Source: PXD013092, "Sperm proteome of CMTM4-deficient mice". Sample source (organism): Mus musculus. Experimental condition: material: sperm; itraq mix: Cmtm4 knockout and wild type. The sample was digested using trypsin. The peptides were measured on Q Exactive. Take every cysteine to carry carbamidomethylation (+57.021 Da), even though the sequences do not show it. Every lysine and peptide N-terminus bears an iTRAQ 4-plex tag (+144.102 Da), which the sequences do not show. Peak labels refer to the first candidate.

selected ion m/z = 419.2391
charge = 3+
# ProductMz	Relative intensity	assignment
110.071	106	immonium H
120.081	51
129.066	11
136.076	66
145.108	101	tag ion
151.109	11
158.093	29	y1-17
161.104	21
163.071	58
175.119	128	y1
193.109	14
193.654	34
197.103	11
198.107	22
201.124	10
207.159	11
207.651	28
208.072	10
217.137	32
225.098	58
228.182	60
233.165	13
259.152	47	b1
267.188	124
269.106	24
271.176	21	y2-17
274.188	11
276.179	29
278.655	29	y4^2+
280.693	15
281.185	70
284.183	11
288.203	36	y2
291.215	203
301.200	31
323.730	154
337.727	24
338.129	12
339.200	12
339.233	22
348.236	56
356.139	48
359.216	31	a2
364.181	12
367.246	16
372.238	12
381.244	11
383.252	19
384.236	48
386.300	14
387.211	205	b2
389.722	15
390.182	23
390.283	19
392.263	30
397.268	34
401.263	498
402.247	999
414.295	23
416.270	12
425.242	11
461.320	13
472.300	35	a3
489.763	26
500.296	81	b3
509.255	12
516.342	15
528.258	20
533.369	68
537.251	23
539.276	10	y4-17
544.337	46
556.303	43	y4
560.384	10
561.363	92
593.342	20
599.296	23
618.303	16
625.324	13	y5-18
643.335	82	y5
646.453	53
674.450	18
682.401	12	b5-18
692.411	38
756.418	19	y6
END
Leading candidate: NQLISHMLR, probability 99%
Monoisotopic mass: 1254.6989 Da; Share of listed intensity explained: 22%; Protein's organism: Mus musculus; Neutral mass: 1254.695 Da; Order taken from the database: H6-M7